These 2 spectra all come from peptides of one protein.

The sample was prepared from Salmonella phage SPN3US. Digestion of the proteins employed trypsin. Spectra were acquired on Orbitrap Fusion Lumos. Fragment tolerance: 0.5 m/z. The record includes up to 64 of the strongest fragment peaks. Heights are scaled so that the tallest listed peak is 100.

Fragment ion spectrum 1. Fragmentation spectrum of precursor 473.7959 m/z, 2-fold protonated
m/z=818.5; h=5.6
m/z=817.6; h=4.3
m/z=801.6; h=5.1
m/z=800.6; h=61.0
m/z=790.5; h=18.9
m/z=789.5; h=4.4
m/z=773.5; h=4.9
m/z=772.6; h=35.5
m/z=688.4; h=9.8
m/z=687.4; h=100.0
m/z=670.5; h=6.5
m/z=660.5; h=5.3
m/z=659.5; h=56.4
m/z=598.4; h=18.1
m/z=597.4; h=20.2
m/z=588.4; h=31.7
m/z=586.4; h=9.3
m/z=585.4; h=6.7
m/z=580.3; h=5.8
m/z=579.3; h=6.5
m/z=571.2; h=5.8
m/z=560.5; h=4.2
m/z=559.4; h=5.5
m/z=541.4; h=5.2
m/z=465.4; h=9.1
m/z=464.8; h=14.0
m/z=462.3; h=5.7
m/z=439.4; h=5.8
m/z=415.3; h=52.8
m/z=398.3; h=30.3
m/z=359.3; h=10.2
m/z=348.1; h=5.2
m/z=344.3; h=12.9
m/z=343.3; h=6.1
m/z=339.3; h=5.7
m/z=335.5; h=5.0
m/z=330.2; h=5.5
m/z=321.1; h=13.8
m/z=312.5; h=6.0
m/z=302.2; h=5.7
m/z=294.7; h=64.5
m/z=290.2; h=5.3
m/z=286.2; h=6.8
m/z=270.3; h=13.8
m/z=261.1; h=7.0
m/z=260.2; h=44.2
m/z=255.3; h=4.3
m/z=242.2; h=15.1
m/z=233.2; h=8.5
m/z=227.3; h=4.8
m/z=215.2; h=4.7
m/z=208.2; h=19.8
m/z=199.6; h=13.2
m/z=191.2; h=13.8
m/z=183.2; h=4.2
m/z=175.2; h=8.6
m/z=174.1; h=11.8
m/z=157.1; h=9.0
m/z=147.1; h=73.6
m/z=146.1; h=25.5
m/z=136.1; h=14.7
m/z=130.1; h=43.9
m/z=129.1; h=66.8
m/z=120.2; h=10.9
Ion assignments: 129.1 is a1, 147.1 is y1, 242.2 is a2 or y2-H2O, 260.2 is y2, 270.3 is b2, 294.7 is b4 2+, 339.3 is y5 2+, 344.3 is b5 2+, 359.3 is y3, 398.3 is b3, 464.8 is prec-H2O 2+, 571.2 is b4-NH3, 588.4 is b4, 670.5 is b5-NH3, 687.4 is b5, 688.4 is b5 iso1, 790.5 is y6, 800.6 is b6, 801.6 is b6 iso1
Sequences that fit:
- RLQW(+3.99)VLK | 90%

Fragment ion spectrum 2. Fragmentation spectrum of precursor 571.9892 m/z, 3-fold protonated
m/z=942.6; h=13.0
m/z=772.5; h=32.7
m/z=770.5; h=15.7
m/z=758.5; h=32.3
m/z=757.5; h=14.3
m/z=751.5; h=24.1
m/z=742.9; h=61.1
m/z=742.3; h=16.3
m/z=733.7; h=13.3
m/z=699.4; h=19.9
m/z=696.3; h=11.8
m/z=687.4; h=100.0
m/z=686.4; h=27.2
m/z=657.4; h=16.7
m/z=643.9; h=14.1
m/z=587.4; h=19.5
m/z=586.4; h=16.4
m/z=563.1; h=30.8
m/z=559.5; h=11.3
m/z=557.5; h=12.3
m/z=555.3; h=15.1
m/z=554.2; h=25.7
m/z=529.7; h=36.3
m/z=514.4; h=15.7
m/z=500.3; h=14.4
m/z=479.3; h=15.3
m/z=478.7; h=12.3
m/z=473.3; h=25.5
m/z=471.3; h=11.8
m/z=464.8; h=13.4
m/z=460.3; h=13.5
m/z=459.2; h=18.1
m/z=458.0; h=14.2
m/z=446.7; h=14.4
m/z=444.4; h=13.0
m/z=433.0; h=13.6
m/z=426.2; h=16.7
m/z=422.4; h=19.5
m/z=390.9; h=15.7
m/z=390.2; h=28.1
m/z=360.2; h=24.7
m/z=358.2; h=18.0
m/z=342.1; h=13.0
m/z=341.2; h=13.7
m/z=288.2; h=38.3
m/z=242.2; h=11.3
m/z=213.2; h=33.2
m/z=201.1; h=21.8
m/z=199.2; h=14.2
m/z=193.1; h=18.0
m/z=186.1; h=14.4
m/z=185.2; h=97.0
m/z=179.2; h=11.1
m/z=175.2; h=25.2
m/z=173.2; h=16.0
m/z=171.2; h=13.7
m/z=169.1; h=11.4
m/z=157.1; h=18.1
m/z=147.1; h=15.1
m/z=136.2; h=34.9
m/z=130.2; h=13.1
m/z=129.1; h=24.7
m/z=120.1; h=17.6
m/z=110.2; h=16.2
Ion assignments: 157.1 is y1-H2O, 175.2 is y1, 185.2 is a2, 213.2 is b2, 341.2 is b3, 360.2 is y3, 473.3 is y4, 479.3 is y8 2+, 529.7 is y9 2+ or b9 2+, 586.4 is y5, 587.4 is y10 2+, 643.9 is y11 2+, 657.4 is y6, 687.4 is y12 2+, 751.5 is y13 2+, 757.5 is b7, 770.5 is b14 2+, 772.5 is y7, 942.6 is b8
Sequences that fit:
- VIQSLDTK(+57.02)DALINAR | 90%

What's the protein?
Putative major capsid protein (SPN3US_0075, G5DEG8).

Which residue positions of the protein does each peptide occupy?
VIQSLDTKDALINAR (550-564), RLQWVLK (652-658).

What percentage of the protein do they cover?
22 of 766 residues covered (3%).